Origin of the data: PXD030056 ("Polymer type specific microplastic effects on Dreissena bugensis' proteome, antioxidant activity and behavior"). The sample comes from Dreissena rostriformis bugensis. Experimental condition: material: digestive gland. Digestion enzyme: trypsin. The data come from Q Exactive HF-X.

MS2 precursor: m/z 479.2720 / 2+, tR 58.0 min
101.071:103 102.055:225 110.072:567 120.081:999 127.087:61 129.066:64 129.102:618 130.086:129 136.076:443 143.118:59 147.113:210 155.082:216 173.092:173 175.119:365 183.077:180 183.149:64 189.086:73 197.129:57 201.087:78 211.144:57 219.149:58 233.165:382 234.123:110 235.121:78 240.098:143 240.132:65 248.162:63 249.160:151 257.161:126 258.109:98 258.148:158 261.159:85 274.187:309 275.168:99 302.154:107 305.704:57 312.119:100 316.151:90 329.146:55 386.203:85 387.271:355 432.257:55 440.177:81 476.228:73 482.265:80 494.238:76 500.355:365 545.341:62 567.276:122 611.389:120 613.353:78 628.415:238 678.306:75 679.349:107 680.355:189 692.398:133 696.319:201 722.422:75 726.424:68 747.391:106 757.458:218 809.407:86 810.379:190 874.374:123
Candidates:
* EAEQLIVR (99%)
Modified residues: none
Molecular formula: C41H72N12O14
Mass error: +0.4 ppm
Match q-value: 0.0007
Precursor neutral mass: 956.529 Da
Identified fragments:
101.07	immonium Q
102.06	a1
173.09	a2
175.12	y1
183.08	b2-H2O
201.09	b2
257.16	y2-NH3
274.19	y2
312.12	b3-H2O
329.15	AEQ internal
387.27	y3
440.18	b4-H2O
500.36	y4
611.39	y5-NH3
628.42	y5
757.46	y6